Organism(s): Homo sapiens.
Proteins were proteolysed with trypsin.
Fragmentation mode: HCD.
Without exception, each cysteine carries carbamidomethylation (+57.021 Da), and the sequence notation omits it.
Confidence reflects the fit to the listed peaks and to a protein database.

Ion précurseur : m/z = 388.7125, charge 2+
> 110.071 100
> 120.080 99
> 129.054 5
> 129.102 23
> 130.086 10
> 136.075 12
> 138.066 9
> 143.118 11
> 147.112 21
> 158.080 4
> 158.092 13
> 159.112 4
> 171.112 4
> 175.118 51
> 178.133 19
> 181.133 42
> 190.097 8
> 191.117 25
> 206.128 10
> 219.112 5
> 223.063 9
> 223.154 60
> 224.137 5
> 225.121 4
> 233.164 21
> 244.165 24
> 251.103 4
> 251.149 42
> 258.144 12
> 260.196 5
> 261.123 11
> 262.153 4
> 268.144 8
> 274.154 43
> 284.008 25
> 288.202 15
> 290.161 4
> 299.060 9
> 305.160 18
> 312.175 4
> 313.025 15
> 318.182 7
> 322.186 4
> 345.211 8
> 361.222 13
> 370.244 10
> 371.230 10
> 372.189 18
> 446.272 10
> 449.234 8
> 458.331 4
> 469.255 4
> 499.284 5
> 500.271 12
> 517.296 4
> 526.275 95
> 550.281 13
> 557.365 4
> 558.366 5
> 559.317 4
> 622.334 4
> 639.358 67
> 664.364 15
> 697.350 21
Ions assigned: immonium H (110.071); immonium F (120.080); y4 (526.275); y5 (639.358); a2 (223.154); y1 (175.118); b2 (251.149); y2-NH3 (305.160); y1-NH3 (158.092); LG-CO internal (143.118); LGF internal (318.182); LG internal (171.112); y3 (469.255); y2 (322.186); b3-H2O (290.161); y5-NH3 (622.334)
Possible identities:
1. HLGFFR, probability 0.98
PTMs: none | Chemical formula: C38H53N11O7 | Error: -3.2 ppm | Protein: rRNA-processing protein UTP23 homolog (UTP23, Q9BRU9) | Taxon: Homo sapiens | Neutral mass: 775.410 Da | Residues the ladder does not order: none